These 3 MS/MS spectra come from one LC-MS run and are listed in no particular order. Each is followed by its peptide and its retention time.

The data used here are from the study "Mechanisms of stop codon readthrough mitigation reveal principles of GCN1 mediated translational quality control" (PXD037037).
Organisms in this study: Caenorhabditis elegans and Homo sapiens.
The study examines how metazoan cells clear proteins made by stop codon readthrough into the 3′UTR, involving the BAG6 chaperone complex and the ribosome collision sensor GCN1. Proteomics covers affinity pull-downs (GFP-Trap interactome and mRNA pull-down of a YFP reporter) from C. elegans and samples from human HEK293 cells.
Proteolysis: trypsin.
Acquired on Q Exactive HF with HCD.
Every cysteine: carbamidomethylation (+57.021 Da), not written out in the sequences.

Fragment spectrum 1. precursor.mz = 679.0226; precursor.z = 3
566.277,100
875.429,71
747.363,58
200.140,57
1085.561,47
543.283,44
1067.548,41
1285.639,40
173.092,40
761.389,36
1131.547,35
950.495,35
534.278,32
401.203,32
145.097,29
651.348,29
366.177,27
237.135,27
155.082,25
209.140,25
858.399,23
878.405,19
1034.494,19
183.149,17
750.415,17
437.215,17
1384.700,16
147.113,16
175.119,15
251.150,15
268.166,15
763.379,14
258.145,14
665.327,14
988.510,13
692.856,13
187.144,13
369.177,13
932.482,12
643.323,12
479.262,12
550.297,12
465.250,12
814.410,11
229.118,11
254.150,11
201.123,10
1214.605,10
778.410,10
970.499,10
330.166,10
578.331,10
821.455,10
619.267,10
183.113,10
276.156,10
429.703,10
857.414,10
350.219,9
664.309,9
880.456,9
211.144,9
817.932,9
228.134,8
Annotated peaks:
y1 +K 147.113
y2 +E 276.156
y6 747.363
y7 +Q 875.429
y8 +L 988.510
y9 +P 1085.561
y9²⁺ 543.283
y10 +E 1214.605
y11 +A 1285.639
y11²⁺ 643.323
y12 +V 1384.700
y12²⁺ 692.856
y13²⁺ +H 761.389
y14²⁺ +I 817.932
b2 +AT 173.092
b4 +ID 401.203
b6 +IH 651.348
b7 +V 750.415
b8 +A 821.455
b9 +E 950.495
b16²⁺ 880.456
y2-H2O 258.145
y7-H2O 857.414
y7-NH3 858.399
y7-NH3²⁺ 429.703
y8-H2O 970.499
y9-H2O 1067.548
y9-H2O²⁺ 534.278
b2-H2O 155.082
b3-H2O 268.166
b9-H2O 932.482
a2 145.097
int. PL-CO 183.149
int. ID-CO 201.123
int. HV-CO 209.140
int. PL 211.144
int. ID 229.118
int. HV 237.135
int. IH 251.150
int. TID 330.166
int. IHV 350.219
int. DIH 366.177
int. HVAE 437.215
int. IDIH 479.262
Leading candidate: ATIDIHVAEPLQGEREEK
Assignment confidence: 0.99
Competing matches: none close
RT: 84.2 min

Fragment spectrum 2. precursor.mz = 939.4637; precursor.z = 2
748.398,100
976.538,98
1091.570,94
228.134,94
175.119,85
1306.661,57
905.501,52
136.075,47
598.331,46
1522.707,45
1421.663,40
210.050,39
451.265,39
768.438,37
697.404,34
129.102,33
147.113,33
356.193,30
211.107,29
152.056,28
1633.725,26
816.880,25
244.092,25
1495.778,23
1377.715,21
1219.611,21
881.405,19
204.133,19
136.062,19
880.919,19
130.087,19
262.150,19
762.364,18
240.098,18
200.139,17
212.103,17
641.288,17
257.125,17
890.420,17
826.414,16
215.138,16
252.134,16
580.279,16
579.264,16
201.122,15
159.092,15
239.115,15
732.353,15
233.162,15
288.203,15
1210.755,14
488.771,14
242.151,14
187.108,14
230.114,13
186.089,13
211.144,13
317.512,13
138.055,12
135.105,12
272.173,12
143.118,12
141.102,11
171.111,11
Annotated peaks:
y1 +R 175.119
y2 +L 288.203
y3 +Y 451.265
y4 +F 598.331
y5 +V 697.404
y6 +A 768.438
y7 +H 905.501
y8 +A 976.538
y8²⁺ 488.771
y9 +N(+0.98) 1091.570
y10 +Q 1219.611
y11 +S 1306.661
y12 +D 1421.663
y13 +T 1522.707
b2 +VQ 228.134
b3 +Q 356.193
y14-H2O²⁺ 816.880
y15-H2O²⁺ 880.919
y15-NH3²⁺ 881.405
b2-NH3 211.107
b6-H2O 641.288
a2 200.139
int. AV-CO 143.118
int. AV 171.111
int. QT-H2O 212.103
int. QT 230.114
int. QN(+0.98) 244.092
int. QQ 257.125
immonium Y 136.075
Leading candidate: VQQTDSQN(+0.98)AHAVFYLR
Assignment confidence: 0.99
Competing matches: none close
RT: 89.2 min

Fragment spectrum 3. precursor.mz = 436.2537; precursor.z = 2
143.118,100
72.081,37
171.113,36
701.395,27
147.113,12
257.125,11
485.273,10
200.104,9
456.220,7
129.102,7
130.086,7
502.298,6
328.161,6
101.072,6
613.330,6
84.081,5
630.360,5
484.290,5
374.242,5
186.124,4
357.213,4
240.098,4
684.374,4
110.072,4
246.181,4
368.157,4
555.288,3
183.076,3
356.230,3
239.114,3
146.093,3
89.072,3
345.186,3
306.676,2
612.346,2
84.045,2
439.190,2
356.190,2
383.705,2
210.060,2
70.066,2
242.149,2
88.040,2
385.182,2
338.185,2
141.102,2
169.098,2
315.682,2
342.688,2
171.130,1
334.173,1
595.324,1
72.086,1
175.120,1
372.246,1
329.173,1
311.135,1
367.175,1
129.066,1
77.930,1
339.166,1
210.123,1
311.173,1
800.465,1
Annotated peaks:
y1 +K 147.113
y2 +V 246.181
y3 +Q 374.242
y4 +Q 502.298
y5 +Q 630.360
y5²⁺ 315.682
y6 +A 701.395
y7 +V 800.465
b2 +AV 171.113
b3 +A 242.149
y1-H2O 129.102
y1-NH3 130.086
y3-H2O 356.230
y3-NH3 357.213
y4-H2O 484.290
y4-NH3 485.273
y5-NH3 613.330
y6-NH3 684.374
y6-NH3²⁺ 342.688
a2 143.118
int. AQ 200.104
int. QQ 257.125
int. AQQ 328.161
int. QQV 356.190
int. QQQ 385.182
int. AQQQ 456.220
immonium V 72.081
immonium Q-NH3 84.045
immonium K-NH3 84.081
immonium Q 101.072
Leading candidate: AVAQQQVK
Assignment confidence: 0.99
Competing matches: none close
RT: 11.1 min